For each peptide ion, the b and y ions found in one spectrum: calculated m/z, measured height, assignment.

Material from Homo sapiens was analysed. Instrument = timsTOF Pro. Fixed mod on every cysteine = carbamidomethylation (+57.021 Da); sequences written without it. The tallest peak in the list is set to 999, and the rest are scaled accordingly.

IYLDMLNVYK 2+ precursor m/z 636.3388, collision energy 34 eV
277.155 805 b2
310.176 844 y2
409.245 999 y3
523.287 727 y4
636.306 805 b5
636.372 815 y5
767.412 534 y6
882.439 999 y7
995.523 737 y8
1158.586 301 y9

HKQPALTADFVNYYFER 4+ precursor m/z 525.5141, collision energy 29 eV
394.220 628 b3
451.230 858 y3
562.310 999 b5
614.293 922 y4
675.394 871 b6
777.357 845 y5
962.505 730 b9

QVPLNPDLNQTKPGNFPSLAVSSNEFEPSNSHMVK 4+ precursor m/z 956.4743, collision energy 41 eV
228.134 747 b2
325.187 463 b3
438.271 894 b4
450.224 873 y8^2+
514.281 284 y4
552.314 999 b5
601.313 505 y5
753.338 683 y13^2+
796.854 883 y14^2+
802.388 641 y7
899.440 558 y8
1028.483 883 y9
1030.491 599 y19^2+
1066.560 873 b20^2+
1238.084 778 y23^2+
1304.594 515 y11
1418.637 579 y12

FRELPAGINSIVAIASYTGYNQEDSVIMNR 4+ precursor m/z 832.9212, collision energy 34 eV
289.162 439 y2
360.197 550 y6^2+
420.202 590 y3
433.219 181 b3
442.753 369 b8^2+
499.775 329 b9^2+
533.286 912 y4
543.291 778 b10^2+
546.261 235 y9^2+
546.303 439 b4
599.833 442 b11^2+
603.283 503 y10^2+
632.355 432 y5
643.356 221 b5
649.367 349 b12^2+
684.814 332 y11^2+
684.885 999 b13^2+
713.325 191 y12^2+
714.393 218 b6
719.387 721 y6
741.427 409 b14^2+
763.849 188 y13^2+
771.415 319 b7
776.946 644 b15^2+
820.462 218 b16^2+
834.414 496 y7
845.380 309 y14^2+
884.499 184 b8
888.896 389 y15^2+
924.415 302 y16^2+
952.517 265 b18^2+
963.456 275 y8
980.957 241 y17^2+
998.542 37 b9
1016.476 248 y18^2+
1066.010 261 y19^2+
1085.574 459 b10
1091.515 453 y9
1119.581 218 b21^2+
1183.611 97 b22^2+
1198.658 174 b11
1205.558 131 y10
1368.621 174 y11
1425.643 34 y12
1481.848 134 b14

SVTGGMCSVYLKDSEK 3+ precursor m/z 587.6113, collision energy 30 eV
276.155 224 y2
303.658 388 y5^2+
363.187 288 y3
478.214 718 y4
491.266 341 y8^2+
534.782 455 y9^2+
606.309 522 y5
614.798 505 y10^2+
693.269 228 b7
699.823 363 b13^2+
708.828 260 y12^2+
719.393 210 y6
737.339 437 y13^2+
787.863 999 y14^2+
882.457 420 y7
981.525 132 y8
1068.557 270 y9
1228.588 160 y10

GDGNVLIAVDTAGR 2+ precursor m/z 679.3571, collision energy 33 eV
344.120 312 b4
404.225 380 y4
443.188 600 b5
519.252 317 y5
556.273 341 b6
618.321 480 y6
669.357 437 b7
689.358 370 y7
740.394 283 b8
802.442 135 y8
915.526 999 y9
1014.594 360 y10
1183.595 159 b13

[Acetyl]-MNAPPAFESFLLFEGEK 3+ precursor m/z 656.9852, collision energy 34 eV
288.101 552 b2
333.177 894 y3
456.191 932 b4
462.219 657 y4
609.288 999 y5
722.372 723 y6
805.909 913 y14^2+
835.456 913 y7

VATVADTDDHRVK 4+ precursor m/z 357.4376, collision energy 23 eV
402.282 500 y3
493.239 833 y8^2+
528.757 999 y9^2+
539.341 427 y4
769.395 728 y6
870.443 375 y7

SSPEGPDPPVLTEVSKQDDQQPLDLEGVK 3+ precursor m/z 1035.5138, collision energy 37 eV
401.167 999 b4
432.245 749 y4
458.188 767 b5
545.329 348 y5
660.356 740 y6
670.268 901 b7
850.429 856 y15^2+
870.493 392 y8
964.484 616 y17^2+
1218.137 384 y22^2+
1324.177 705 y24^2+
1352.687 482 y25^2+